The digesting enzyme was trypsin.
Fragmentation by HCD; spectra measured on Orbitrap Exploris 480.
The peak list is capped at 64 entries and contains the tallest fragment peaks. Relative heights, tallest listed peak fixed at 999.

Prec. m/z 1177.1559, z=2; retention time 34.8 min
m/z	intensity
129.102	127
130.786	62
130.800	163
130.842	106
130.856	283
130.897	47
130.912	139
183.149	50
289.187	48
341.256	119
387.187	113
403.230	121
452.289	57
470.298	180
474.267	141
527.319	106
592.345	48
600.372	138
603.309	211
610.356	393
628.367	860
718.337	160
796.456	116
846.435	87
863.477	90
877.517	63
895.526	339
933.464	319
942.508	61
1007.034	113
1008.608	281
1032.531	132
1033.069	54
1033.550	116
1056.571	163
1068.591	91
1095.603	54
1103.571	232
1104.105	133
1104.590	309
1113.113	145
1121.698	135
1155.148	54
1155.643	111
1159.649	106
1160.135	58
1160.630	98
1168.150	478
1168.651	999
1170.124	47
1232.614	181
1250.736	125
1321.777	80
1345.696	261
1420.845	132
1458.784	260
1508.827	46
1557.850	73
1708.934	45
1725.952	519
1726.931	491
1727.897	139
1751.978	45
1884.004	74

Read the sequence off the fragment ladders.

The precursor at m/z 1177.1559, charge 2+, has a neutral mass of 2352.297 Da.

y-ion ladder, read starting at the C-terminus, from H2O plus a proton (19.018):
y? 289.187: +270.169 = a gap, not read here
y? 403.230: +114.043 = N
y? 474.267: +71.037 = A
y? 603.309: +129.042 = E
y? 718.337: +115.028 = D
y? 846.435: +128.098 = K
y? 933.464: +87.029 = S
y? 1032.531: +99.067 = V
y? 1103.571: +71.040 = A
y? 1232.614: +129.043 = E
y? 1345.696: +113.082 = L/I
y? 1458.784: +113.088 = L/I
y? 1557.850: +99.066 = V
y? 1725.952: +168.102 = perhaps A + P (order unknown)
y? 1884.004: +158.052 = perhaps A + S, or G + T (order unknown)
Last y -> MH+ (whole peptide): 469.30 = a gap, not read here

Reading from the N-terminal end, the b series starts at a proton (1.007):
b? 341.256: +340.249 = a gap, not read here
b? 470.298: +129.042 = E
b? 527.319: +57.021 = G
b? 628.367: +101.048 = T
b? 796.456: +168.089 = perhaps A + P (order unknown)
b? 895.526: +99.070 = V
b? 1008.608: +113.082 = L/I
b? 1121.698: +113.090 = L/I
b? 1250.736: +129.038 = E
b? 1321.777: +71.041 = A
b? 1420.845: +99.068 = V

The steps fix [gap 340.249]EGT[gap 168.089]VLLEAVSKDEAN[gap 270.169], where a mass stands for residues that they leave open. Leu and Ile weigh the same, so both are written L.

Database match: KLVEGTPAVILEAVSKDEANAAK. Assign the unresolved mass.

Gap 340.249 -> KLV (340.247)
Gap 168.089 -> PA (168.090)
Gap 270.169 -> AAK (270.169)
The peptide's calculated mass is 2352.290 Da.

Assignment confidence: 99%
Peak identities:
  129.102 y1-H2O
  289.187 y3
  341.256 b3
  387.187 int VEGT
  403.230 y4
  452.289 b4-H2O
  470.298 b4
  474.267 y5
  527.319 b5
  600.372 a6
  603.309 y6
  610.356 b6-H2O
  628.367 b6
  718.337 y7
  796.456 b8
  846.435 y8
  863.477 y17++
  877.517 b9-H2O
  895.526 b9
  933.464 y9
  942.508 y19++
  1007.034 y20++
  1008.608 b10
  1032.531 y10
  1033.069 b20++
  1056.571 y21++
  1068.591 b21++
  1103.571 y11
  1104.105 b22++
  1104.590 y22-NH3++
  1113.113 y22++
  1121.698 b11
  1168.150 p-H2O++
  1168.651 p-NH3++
  1232.614 y12
  1250.736 b12
  1321.777 b13
  1345.696 y13
  1420.845 b14
  1458.784 y14
  1557.850 y15
  1725.952 y17
  1884.004 y19